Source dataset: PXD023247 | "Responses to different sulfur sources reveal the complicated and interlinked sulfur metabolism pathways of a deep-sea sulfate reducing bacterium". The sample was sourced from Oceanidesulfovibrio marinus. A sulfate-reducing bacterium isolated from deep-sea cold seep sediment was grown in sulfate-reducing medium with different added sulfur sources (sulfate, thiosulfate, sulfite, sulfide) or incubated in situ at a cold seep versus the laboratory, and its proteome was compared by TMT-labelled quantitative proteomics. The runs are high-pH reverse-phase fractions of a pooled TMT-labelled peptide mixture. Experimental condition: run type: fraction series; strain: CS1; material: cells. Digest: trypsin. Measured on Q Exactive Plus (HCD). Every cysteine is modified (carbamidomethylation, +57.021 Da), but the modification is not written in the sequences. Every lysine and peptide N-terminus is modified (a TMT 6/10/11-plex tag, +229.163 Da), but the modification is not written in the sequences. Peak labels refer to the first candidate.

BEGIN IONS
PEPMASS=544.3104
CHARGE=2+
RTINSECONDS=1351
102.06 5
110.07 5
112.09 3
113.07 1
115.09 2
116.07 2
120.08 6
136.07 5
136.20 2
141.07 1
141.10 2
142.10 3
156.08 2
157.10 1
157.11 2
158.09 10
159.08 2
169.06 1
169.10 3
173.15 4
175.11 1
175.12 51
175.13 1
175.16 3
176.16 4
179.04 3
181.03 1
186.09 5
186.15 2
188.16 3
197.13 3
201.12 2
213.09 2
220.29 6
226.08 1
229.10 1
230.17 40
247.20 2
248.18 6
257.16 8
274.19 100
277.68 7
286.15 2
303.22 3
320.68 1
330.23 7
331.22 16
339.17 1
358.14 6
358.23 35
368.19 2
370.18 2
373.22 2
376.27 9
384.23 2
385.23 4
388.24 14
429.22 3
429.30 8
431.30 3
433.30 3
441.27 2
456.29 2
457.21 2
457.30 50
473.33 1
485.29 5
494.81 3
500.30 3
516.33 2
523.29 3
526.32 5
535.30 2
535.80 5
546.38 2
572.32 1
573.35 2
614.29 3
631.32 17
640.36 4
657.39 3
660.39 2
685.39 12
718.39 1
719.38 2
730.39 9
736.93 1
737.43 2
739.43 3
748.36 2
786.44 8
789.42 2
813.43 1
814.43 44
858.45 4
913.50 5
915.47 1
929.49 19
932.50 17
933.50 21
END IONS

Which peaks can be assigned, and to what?
y1 175.12
y2 274.19
y5 631.32
y6 730.39
b1 358.23
b2 457.30
b4 685.39
b5 814.43
b6 913.50
y1-H2O 157.11
y1-NH3 158.09
y2-NH3 257.16
y5-NH3 614.29
a1 330.23
a2 429.30
a4 657.39
a5 786.44
precursor-H2O(2+) 535.30
precursor-NH3(2+) 535.80
int(VP) 197.13
int(PM) 229.10
int(PME) 358.14
int(VPME) 457.21
immonium E 102.06
immonium R-NH3 112.09
intact tag 230.17

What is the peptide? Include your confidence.
QVPMEVR
Probability correct: 0.90
Other possibilities: none in contention